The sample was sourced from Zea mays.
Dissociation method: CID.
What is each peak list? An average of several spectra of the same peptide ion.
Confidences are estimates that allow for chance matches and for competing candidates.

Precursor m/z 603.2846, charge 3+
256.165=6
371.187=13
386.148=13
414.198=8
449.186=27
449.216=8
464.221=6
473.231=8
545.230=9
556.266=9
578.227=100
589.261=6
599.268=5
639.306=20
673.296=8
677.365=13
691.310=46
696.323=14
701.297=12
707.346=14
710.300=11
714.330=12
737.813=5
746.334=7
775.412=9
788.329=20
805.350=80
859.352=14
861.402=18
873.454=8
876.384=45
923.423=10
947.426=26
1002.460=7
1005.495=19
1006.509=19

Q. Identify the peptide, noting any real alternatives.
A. DAIAQGTGFAANLEC(cam)NR
Reliability: 99%

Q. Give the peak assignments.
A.
int(AIA)	256.165
b4	371.187
y3	449.186
b6	556.266
y4	578.227
b7-H2O	639.306
y5-H2O	673.296
y5	691.310
b8-H2O	696.323
b8	714.330
y14-NH3 2+	746.334
y6-NH3	788.329
y6	805.350
y7-NH3	859.352
b9	861.402
y7	876.384
y8	947.426

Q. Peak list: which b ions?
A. b4, b6, b8 and b9.

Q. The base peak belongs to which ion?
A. m/z 578.227 corresponds to y4, i.e. the last 4 residues (ECNR), charge 1+.

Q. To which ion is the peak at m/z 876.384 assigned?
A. What appears at m/z 876.384 is y7, namely the last 7 residues (ANLECNR), charge 1+.

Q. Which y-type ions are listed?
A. y3, y4, y5, y6, y7 and y8.